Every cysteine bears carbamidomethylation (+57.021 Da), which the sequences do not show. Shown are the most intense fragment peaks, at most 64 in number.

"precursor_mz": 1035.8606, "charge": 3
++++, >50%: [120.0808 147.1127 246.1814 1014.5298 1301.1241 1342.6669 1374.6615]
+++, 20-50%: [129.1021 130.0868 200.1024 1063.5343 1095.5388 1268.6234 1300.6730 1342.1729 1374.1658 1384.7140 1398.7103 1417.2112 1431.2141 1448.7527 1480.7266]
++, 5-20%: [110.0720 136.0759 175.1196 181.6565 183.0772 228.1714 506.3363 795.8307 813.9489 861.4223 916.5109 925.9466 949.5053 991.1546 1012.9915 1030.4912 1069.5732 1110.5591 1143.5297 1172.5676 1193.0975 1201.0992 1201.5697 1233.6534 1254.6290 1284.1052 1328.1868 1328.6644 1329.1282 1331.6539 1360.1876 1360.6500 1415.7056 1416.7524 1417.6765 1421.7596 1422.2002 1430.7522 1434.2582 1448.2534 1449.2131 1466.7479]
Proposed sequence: AQYTLM(+15.99)AQAVDRDTNRPLEPPSEFIVK
Reliability: 90%
Other contenders: none found
Formula: C136H217N37O44S
Backbone bonds with an ion: 9 of 26
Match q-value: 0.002
Source protein: Cadherin-11 (CDH11, P55287)
Residues: 122-148
Taxon: Homo sapiens
Measured neutral mass: 3104.560 Da
Matched peaks: 120.0808 = F immonium; 129.1021 = y1-H2O+; 130.0868 = y1-NH3+; 136.0759 = Y immonium; 147.1127 = y1+; 183.0772 = b2-NH3+; 200.1024 = b2+; 228.1714 = y2-H2O+; 246.1814 = y2+; 506.3363 = y4+; 813.9489 = y14++; 916.5109 = y8+; 925.9466 = b16++; 949.5053 = y16++; 1014.5298 = precursor-CH4SO+++; 1095.5388 = b19++; 1300.6730 = b12-CH4SO+; 1374.1658 = b24++; 1374.6615 = b24++ 13C; 1422.2002 = b25-NH3++

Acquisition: The origin of the sample is Homo sapiens. Experimental condition: material: urine; method: Orbitrap Exploris 480, FAIMS 3 compensation voltages, 180 min gradient. The protease used was trypsin. Spectra were acquired by HCD fragmentation.